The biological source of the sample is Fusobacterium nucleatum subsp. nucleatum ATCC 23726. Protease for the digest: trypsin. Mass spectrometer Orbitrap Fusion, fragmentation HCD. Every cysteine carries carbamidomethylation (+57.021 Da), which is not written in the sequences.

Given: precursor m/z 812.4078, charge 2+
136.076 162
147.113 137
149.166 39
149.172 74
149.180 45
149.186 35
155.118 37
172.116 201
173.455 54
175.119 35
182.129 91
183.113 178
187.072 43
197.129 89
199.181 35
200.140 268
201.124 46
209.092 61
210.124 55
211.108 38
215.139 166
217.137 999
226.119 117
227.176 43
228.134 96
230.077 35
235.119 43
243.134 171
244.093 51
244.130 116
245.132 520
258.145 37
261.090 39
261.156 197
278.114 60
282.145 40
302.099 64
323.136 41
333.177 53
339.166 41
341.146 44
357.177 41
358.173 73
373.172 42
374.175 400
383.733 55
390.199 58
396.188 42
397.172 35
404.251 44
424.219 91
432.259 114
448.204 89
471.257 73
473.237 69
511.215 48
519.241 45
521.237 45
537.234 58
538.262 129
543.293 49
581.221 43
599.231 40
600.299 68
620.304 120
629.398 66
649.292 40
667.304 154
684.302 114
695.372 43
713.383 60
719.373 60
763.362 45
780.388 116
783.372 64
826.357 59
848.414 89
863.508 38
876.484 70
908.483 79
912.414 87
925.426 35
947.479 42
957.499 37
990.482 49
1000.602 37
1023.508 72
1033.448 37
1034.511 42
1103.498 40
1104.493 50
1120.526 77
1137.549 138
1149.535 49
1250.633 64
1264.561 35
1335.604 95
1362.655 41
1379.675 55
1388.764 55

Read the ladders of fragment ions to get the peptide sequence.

For the precursor at m/z 812.4078 in charge state 2+, the neutral mass is 1622.801 Da.

With water plus a proton (19.018) as the starting point, the y ladder from the C-terminus reads:
y1 147.113: +128.095 = K
y2 261.156: +114.043 = N
y3 424.219: +163.063 = Y
y4 538.262: +114.043 = N
y5 667.304: +129.042 = E
y6 780.388: +113.084 = L/I
y7 908.483: +128.095 = K
y8 1023.508: +115.025 = D
y9 1137.549: +114.041 = N
y10 1250.633: +113.084 = L/I
y11 1379.675: +129.042 = E
Interval from the last y ion to the full peptide (MH+): 244.13 = a gap that could be F + P, or L/I + M

The b ladder begins at 1.007 (a proton) and is read from the N-terminus:
b2 245.132: +244.125 = a gap that could be F + P, or L/I + M
b3 374.175: +129.043 = E
b? 957.499: +583.324 = a gap (residues unknown)

Partial sequence: <244.125>ELNDKLENYNK. L = Leu or Ile.

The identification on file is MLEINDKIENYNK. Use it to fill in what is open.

ML weighs 244.125, for the gap of 244.125.
Total: 1622.797 Da calculated, 1622.801 Da from the precursor.

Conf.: very strong
Ion assignments: Y immonium (136.076) | y1 (147.113) | int(IN-CO) (200.140) | int(LE-CO) (215.139) | a2 (217.137) | int(IN) (228.134) | int(ND) (230.077) | int(LE) (243.134) | int(EN) (244.093) | y2-NH3 (244.130) | b2 (245.132) | y2 (261.156) | int(NY) (278.114) | int(EIN-H2O) (339.166) | int(EIN) (357.177) | int(NDK) (358.173) | b3 (374.175) | y3 (424.219) | int(INDK) (471.257) | y4-NH3 (521.237) | y4 (538.262) | y5-H2O (649.292) | y5 (667.304) | y6-NH3 (763.362) | y6 (780.388) | y7 (908.483) | b8 (957.499) | y8 (1023.508) | y9-NH3 (1120.526) | y9 (1137.549) | y10 (1250.633) | y11-NH3 (1362.655) | y11 (1379.675)